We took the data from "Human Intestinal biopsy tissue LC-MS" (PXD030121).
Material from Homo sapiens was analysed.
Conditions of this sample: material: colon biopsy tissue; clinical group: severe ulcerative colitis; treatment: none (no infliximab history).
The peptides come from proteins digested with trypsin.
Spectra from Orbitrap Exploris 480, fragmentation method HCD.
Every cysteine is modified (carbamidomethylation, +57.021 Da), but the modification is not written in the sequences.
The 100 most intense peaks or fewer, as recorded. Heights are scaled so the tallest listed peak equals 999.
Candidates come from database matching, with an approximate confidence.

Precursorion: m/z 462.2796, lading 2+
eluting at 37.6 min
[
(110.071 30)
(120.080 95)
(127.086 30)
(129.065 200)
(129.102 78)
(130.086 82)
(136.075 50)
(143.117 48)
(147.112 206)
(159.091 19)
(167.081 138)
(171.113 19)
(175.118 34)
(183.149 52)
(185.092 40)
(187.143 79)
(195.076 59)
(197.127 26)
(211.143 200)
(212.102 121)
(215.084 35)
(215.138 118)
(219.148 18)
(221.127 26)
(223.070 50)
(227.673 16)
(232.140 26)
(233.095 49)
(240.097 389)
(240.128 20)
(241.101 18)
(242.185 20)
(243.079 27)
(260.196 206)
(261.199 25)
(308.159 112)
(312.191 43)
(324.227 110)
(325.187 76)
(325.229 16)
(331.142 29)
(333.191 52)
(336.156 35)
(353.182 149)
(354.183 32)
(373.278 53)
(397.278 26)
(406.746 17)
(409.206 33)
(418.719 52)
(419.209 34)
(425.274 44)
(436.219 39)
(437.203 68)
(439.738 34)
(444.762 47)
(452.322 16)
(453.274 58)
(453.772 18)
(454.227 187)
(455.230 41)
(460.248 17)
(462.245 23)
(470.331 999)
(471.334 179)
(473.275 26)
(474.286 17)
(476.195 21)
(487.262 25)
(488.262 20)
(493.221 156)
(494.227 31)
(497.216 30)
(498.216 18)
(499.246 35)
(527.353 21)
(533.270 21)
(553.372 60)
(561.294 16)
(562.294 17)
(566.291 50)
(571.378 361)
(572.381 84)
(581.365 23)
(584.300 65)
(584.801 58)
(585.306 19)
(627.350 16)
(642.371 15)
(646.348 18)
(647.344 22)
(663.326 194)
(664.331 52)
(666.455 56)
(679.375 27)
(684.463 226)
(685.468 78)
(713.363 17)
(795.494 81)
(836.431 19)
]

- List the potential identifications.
  * EPLNPLLK 95%

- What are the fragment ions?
    470.331 y4
  260.196 y2
  147.112 y1
  454.227 b4
  471.334 y4 isotope
  324.227 PLL internal
  130.086 y1-NH3
  129.102 y1-H2O
  325.187 PLN internal
  437.203 b4-NH3
  453.274 parent-H2O 2+
  373.278 y3
  312.191 a3
  455.230 b4 isotope
  436.219 b4-H2O
  261.199 y2 isotope
  533.270 b5-H2O
  242.185 y2-H2O
  646.348 b6-H2O
  453.772 parent-H2O 2+ isotope
  325.229 PLL internal isotope
  452.322 y4-H2O

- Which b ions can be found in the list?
  b4.

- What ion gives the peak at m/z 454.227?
  The peak at m/z 454.227 is b4: the first 4 residues (EPLN), charge 1+.